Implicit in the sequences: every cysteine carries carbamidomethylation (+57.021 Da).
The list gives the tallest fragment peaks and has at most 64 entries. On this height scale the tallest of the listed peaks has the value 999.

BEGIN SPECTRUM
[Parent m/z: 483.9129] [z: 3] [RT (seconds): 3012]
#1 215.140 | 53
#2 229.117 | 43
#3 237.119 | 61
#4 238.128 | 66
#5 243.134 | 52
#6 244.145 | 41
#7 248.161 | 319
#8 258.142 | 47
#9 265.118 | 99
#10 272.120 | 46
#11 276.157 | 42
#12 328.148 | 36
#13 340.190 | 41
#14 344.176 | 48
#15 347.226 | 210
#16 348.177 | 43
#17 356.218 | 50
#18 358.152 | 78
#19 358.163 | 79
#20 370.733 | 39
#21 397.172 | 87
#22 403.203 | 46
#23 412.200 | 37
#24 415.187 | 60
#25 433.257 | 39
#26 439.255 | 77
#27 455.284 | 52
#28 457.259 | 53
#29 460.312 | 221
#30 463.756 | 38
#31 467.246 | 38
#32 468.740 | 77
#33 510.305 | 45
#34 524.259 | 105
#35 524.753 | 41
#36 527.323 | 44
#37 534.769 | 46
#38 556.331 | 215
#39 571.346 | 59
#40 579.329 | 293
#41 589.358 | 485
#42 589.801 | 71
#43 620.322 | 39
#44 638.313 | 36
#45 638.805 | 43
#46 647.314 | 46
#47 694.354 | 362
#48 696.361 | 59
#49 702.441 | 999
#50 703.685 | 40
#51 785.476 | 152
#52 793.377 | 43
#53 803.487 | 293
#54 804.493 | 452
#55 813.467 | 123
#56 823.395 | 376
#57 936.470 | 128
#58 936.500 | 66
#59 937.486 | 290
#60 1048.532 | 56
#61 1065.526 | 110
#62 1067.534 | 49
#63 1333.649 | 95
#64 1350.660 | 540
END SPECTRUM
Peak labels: 272.120 [b3], 356.218 [int. IEL], 358.163 [int. DIE], 403.203 [y6-H2O 2+], 412.200 [y6 2+], 468.740 [y7 2+], 524.259 [y8-H2O 2+], 524.753 [y8-NH3 2+], 579.329 [y4], 589.801 [y9 2+], 638.313 [b11 2+], 638.805 [y10-NH3 2+], 647.314 [y10 2+], 694.354 [y5], 823.395 [y6], 936.470 [y7], 1065.526 [y8], 1333.649 [y11-NH3], 1350.660 [y11]
Matches:
1. VGDIELEDFKER (secure)
PTMs: none
Elemental formula: C63H100N16O23
Precursor error: +1.5 ppm
Backbone bonds with an ion: 9 of 11
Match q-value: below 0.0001
Protein match: Adenylosuccinate synthetase (purA, A5FHR3)
Residues whose order the peaks leave open: F9-E11
Further peaks fit a co-eluting peptide: YTLEIVTK, charge 2, m/z 483.78; its peaks: 248.161 [y2], 265.118 [b2], 347.226 [y3], 460.312 [y4], 589.358 [y5], 702.441 [y6], 803.487 [y7]

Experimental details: Sample: Flavobacterium johnsoniae. Proteins were digested with trypsin. MS/MS acquired on timsTOF Pro.